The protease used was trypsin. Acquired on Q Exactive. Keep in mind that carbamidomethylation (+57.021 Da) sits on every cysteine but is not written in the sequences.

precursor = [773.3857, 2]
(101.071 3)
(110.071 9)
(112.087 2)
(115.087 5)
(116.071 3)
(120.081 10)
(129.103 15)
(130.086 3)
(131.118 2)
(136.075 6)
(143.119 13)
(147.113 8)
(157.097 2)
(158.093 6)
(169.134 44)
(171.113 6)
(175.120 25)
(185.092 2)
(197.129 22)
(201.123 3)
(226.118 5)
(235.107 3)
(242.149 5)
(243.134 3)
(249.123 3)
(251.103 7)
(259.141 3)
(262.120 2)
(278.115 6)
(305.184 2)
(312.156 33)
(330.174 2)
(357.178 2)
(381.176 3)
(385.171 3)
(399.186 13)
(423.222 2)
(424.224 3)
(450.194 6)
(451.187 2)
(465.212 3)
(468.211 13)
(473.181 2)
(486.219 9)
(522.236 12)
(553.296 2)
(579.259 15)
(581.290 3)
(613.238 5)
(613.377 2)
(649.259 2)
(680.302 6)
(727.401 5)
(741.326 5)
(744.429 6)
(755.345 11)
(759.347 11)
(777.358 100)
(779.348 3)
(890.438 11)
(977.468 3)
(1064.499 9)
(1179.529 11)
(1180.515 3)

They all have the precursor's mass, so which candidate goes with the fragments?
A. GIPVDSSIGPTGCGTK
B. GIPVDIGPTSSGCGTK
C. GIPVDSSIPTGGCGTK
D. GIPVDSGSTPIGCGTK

Option C.

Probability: 99%
Identified fragments: y1-H2O = 129.103; y1-NH3 = 130.086; a2 = 143.119; y1 = 147.113; b2 = 171.113; y3 = 305.184; int(PVD) = 312.156; int(PVDS) = 399.186; y4 = 465.212; int(PTGGC) = 473.181; int(PVDSS) = 486.219; y5 = 522.236; y6 = 579.259; y7 = 680.302; y8-H2O = 759.347; y8 = 777.358; y9 = 890.438; y10 = 977.468; y11 = 1064.499; y12 = 1179.529